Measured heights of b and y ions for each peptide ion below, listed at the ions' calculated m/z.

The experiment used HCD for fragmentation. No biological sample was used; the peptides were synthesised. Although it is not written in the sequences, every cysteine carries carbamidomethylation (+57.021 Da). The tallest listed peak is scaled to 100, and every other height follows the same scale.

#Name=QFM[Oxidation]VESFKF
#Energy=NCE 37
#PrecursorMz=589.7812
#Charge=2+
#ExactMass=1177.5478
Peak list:
166.086 ... 38 y1
276.134 ... 16 b2
294.181 ... 100 y2
423.170 ... 13 b3
441.250 ... 18 y3
507.242 ... 6 b8(2+)
522.238 ... 3 b4
528.282 ... 30 y4
657.324 ... 48 y5
756.393 ... 26 y6
903.428 ... 8 y7
1050.496 ... 2 y8

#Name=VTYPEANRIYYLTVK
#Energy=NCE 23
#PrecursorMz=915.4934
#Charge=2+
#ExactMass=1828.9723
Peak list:
147.113 ... 43 y1
246.181 ... 50 y2
347.229 ... 60 y3
460.313 ... 13 y4
620.856 ... 16 y10(2+)
623.376 ... 19 y5
685.841 ... 20 b11(2+)
733.904 ... 100 y12(2+)
742.383 ... 21 b12(2+)
792.906 ... 42 b13(2+)
815.435 ... 72 y13(2+)
865.959 ... 19 y14(2+)
1207.611 ... 15 b10
1466.800 ... 20 y12
1483.758 ... 25 b12
1584.806 ... 22 b13

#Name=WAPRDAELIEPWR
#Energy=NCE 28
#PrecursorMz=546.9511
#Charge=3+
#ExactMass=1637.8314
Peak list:
175.119 ... 7 y1
229.629 ... 6 y3(2+)
258.124 ... 11 b2
350.692 ... 2 y5(2+)
361.198 ... 2 y2
407.235 ... 1 y6(2+)
413.696 ... 4 b7(2+)
458.251 ... 46 y3
470.238 ... 8 b8(2+)
511.278 ... 1 b4
526.780 ... 2 b9(2+)
587.294 ... 38 y4
591.301 ... 1 b10(2+)
626.305 ... 1 b5
642.838 ... 1 y10(2+)
691.365 ... 100 y11(2+)
697.342 ... 1 b6
700.378 ... 23 y5
726.883 ... 25 y12(2+)
813.462 ... 6 y6
826.384 ... 21 b7
939.468 ... 29 b8
942.504 ... 1 y7
1013.541 ... 1 y8
1052.552 ... 5 b9
1181.595 ... 1 b10

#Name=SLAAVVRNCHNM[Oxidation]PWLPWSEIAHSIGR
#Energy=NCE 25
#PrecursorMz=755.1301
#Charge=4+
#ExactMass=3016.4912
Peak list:
175.119 ... 14 y1
201.123 ... 53 b2
232.140 ... 8 y2
272.160 ... 22 b3
285.161 ... 19 y5(2+)
320.680 ... 13 y6(2+)
343.198 ... 19 b4
377.222 ... 12 y7(2+)
432.257 ... 33 y4
442.266 ... 14 b5
485.259 ... 14 y9(2+)
550.291 ... 16 y14(3+)
551.598 ... 10 b14(3+)
569.315 ... 52 y5
611.809 ... 35 b11(2+)
626.825 ... 42 y11(2+)
637.317 ... 9 y16(3+)
640.353 ... 46 y6
683.367 ... 12 y12(2+)
685.327 ... 71 b12(2+)
712.680 ... 9 b18(3+)
733.853 ... 17 b13(2+)
753.437 ... 19 y7
824.933 ... 45 y14(2+)
826.395 ... 10 y20(3+)
826.893 ... 14 b14(2+)
859.418 ... 23 y21(3+)
862.755 ... 14 b22(3+)
883.435 ... 100 b15(2+)
892.441 ... 31 y22(3+)
916.120 ... 19 y23(3+)
939.799 ... 41 y24(3+)
955.473 ... 18 y16(2+)
969.511 ... 18 y9
1133.038 ... 25 b19(2+)

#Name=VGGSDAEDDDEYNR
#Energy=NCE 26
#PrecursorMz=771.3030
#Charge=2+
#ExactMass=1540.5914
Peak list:
157.097 ... 9 b2
175.119 ... 24 y1
214.119 ... 17 b3
289.162 ... 18 y2
301.151 ... 12 b4
416.178 ... 24 b5
452.225 ... 24 y3
563.718 ... 10 y9(2+)
581.268 ... 16 y4
664.747 ... 11 y11(2+)
693.258 ... 13 y12(2+)
696.295 ... 15 y5
721.769 ... 13 y13(2+)
811.322 ... 27 y6
926.349 ... 87 y7
1055.391 ... 100 y8
1126.428 ... 60 y9
1241.455 ... 38 y10
1442.530 ... 14 y13

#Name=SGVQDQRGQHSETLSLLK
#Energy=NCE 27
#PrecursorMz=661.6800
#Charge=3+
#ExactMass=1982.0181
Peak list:
145.061 ... 5 b2
147.113 ... 72 y1
244.129 ... 20 b3
260.197 ... 23 y2
372.188 ... 6 b4
460.313 ... 7 y4
478.731 ... 5 b9(2+)
487.215 ... 13 b5
514.293 ... 17 y9(2+)
547.260 ... 32 b10(2+)
573.397 ... 6 y5
590.776 ... 21 b11(2+)
655.298 ... 28 b12(2+)
674.445 ... 12 y6
684.883 ... 11 y12(2+)
705.821 ... 23 b13(2+)
748.913 ... 43 y13(2+)
762.363 ... 36 b14(2+)
771.374 ... 5 b7
803.487 ... 14 y7
805.880 ... 57 b15(2+)
806.426 ... 40 y14(2+)
828.396 ... 6 b8
862.422 ... 51 b16(2+)
870.455 ... 100 y15(2+)
890.519 ... 46 y8
918.964 ... 32 b17(2+)
919.990 ... 11 y16(2+)
956.454 ... 30 b9
1027.578 ... 8 y9

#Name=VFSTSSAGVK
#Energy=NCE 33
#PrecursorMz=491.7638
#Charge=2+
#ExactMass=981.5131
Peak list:
147.113 ... 22 y1
246.181 ... 3 y2
247.144 ... 17 b2
303.203 ... 6 y3
334.176 ... 2 b3
374.240 ... 4 y4
461.272 ... 4 y5
548.304 ... 11 y6
649.352 ... 13 y7
680.325 ... 8 b7
736.384 ... 100 y8
883.452 ... 17 y9

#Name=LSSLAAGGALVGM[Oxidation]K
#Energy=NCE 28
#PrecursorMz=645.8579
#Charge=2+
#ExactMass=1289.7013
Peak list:
147.113 ... 14 y1
201.123 ... 34 b2
288.155 ... 21 b3
351.170 ... 29 y3
401.239 ... 10 b4
445.742 ... 7 y10(2+)
450.238 ... 17 y4
472.277 ... 13 b5
543.314 ... 8 b6
545.800 ... 12 y12(2+)
563.322 ... 5 y5
589.316 ... 5 y13(2+)
634.359 ... 9 y6
691.381 ... 25 y7
728.394 ... 11 b9
748.402 ... 100 y8
819.439 ... 95 y9
890.476 ... 87 y10
1003.560 ... 11 y11
1090.593 ... 16 y12
1177.625 ... 8 y13

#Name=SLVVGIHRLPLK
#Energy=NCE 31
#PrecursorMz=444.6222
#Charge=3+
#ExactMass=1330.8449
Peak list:
147.113 ... 12 y1
201.123 ... 42 b2
260.197 ... 2 y2
300.192 ... 7 b3
357.250 ... 9 y3
382.250 ... 15 y6(2+)
438.793 ... 5 y7(2+)
467.303 ... 53 y8(2+)
470.334 ... 3 y4
516.837 ... 69 y9(2+)
566.372 ... 100 y10(2+)
622.914 ... 4 y11(2+)
626.435 ... 7 y5
763.494 ... 24 y6
876.578 ... 3 y7
933.599 ... 25 y8
1032.668 ... 1 y9

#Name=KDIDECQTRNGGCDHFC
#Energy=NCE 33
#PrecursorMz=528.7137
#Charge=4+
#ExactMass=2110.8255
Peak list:
179.048 ... 100 y1
244.129 ... 14 b2
301.145 ... 3 b5(2+)
326.117 ... 28 y2
357.213 ... 23 b3
369.620 ... 5 y5(2+)
398.131 ... 2 y6(2+)
463.176 ... 11 y3
472.240 ... 42 b4
504.524 ... 3 y12(3+)
561.714 ... 9 y9(2+)
578.203 ... 14 y4
601.283 ... 29 b5
612.238 ... 43 y10(2+)
645.269 ... 3 b16(3+)
676.267 ... 24 y11(2+)
687.807 ... 3 b12(2+)
738.233 ... 6 y5
756.282 ... 7 y12(2+)
761.313 ... 8 b6
852.276 ... 2 y7
889.372 ... 4 b7
966.319 ... 2 y8

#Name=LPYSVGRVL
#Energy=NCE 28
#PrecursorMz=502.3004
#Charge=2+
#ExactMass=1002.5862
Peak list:
132.102 ... 1 y1
211.144 ... 13 b2
231.170 ... 1 y2
272.184 ... 1 y5(2+)
374.207 ... 4 b3
387.219 ... 2 b7(2+)
387.271 ... 1 y3
397.232 ... 3 y7(2+)
436.753 ... 12 b8(2+)
444.293 ... 13 y4
445.758 ... 100 y8(2+)
461.239 ... 2 b4
543.361 ... 12 y5
560.308 ... 1 b5
630.393 ... 49 y6
773.430 ... 1 b7
793.457 ... 49 y7
872.499 ... 1 b8
890.509 ... 15 y8

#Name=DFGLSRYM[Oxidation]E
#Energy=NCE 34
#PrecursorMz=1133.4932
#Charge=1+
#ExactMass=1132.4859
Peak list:
263.103 ... 14 b2
295.096 ... 12 y2
320.124 ... 89 b3
433.208 ... 37 b4
458.159 ... 16 y3
520.240 ... 16 b5
676.341 ... 80 b6
839.405 ... 17 b7
871.398 ... 7 y7
986.440 ... 17 b8
1018.466 ... 100 y8